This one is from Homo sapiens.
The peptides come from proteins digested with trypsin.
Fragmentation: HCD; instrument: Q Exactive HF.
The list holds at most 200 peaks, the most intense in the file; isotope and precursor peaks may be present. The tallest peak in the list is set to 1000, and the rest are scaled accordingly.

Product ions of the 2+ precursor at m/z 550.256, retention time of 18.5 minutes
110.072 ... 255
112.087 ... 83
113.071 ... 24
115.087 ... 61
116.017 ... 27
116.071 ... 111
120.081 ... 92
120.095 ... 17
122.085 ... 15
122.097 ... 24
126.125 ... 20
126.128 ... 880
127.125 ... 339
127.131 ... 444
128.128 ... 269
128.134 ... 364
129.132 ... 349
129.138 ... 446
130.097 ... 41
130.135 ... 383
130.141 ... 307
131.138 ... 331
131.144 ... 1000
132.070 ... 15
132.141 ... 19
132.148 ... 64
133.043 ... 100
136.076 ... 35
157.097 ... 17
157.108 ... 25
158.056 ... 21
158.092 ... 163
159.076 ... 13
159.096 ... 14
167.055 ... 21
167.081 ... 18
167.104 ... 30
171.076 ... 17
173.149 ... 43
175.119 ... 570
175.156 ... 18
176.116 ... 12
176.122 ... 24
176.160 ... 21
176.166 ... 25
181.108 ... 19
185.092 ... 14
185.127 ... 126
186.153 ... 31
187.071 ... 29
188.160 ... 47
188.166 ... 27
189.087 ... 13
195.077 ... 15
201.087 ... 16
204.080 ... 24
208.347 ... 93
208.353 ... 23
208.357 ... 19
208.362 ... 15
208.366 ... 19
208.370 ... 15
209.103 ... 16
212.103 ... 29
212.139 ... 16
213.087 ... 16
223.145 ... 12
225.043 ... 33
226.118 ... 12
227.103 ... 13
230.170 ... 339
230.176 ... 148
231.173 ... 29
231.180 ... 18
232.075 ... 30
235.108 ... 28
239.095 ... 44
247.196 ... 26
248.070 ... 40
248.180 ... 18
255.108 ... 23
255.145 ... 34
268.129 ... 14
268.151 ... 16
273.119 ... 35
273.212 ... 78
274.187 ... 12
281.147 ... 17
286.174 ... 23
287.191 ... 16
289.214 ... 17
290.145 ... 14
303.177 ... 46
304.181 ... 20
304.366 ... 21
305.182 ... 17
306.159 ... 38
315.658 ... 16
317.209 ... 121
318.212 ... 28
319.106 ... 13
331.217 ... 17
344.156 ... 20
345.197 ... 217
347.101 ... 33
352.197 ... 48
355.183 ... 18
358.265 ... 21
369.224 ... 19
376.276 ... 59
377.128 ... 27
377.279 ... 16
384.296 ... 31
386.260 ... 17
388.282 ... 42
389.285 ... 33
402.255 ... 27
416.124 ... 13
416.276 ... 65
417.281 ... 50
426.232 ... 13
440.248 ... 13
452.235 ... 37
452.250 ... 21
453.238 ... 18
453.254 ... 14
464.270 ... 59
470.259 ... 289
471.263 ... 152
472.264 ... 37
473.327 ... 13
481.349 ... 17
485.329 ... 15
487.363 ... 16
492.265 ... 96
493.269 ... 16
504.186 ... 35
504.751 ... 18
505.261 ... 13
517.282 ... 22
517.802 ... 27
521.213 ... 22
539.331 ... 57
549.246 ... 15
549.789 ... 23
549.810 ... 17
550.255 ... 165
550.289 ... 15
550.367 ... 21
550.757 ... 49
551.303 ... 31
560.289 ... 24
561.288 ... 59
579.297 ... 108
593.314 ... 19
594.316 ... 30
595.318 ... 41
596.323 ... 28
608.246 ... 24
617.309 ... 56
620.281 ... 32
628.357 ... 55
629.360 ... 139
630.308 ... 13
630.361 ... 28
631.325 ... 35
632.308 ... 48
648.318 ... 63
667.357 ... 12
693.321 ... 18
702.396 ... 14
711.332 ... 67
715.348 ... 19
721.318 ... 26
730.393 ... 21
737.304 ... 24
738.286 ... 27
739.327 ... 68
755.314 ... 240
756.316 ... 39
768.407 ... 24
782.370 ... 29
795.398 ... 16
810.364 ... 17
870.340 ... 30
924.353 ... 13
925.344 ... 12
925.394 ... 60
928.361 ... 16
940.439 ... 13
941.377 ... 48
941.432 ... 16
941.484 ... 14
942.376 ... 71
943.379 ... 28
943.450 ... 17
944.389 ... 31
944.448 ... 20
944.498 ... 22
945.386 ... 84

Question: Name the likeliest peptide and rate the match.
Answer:
- [TMT6plex]-DFSC[Carbamidomethyl]ADR - 99%

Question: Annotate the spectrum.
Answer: 175.119 = y1, 290.145 = y2, 521.213 = y4, 608.246 = y5, 755.314 = y6, 345.197 = b1, 492.265 = b2, 579.297 = b3, 739.327 = b4, 810.364 = b5, 925.394 = b6, 157.108 = y1-H2O, 158.092 = y1-NH3, 273.119 = y2-NH3, 344.156 = y3-NH3, 504.186 = y4-NH3, 737.304 = y6-H2O, 738.286 = y6-NH3, 561.288 = b3-H2O, 721.318 = b4-H2O, 464.270 = a2, 711.332 = a4, 782.370 = a5, 550.255 = parent^2+, 319.106 = internal SC[Carbamidomethyl]A, 347.101 = internal C[Carbamidomethyl]AD, 112.087 = imm R-NH3, 120.081 = imm F, 133.043 = imm C(cam), 230.170 = whole tag, 126.125 = tag reporter, 126.128 = tag reporter, 127.125 = tag reporter, 127.131 = tag reporter, 128.128 = tag reporter, 128.134 = tag reporter, 129.132 = tag reporter, 129.138 = tag reporter, 130.135 = tag reporter, 130.141 = tag reporter, 131.138 = tag reporter, 131.144 = tag reporter, 132.141 = tag reporter M+1, 132.148 = tag reporter M+1, 159.096 = y1-NH3 M+1, 176.122 = y1 M+1, 231.173 = whole tag M+1, 493.269 = b2 M+1, 550.757 = parent^2+ M+1, 756.316 = y6 M+1

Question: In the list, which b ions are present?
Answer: b1, b2, b3, b4, b5 and b6.

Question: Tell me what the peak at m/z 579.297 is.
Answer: m/z 579.297 represents b3, namely the first 3 residues (DFS), charge 1+.

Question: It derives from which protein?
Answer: Bifunctional polynucleotide phosphatase/kinase (PNKP, Q96T60), residues 305 to 311.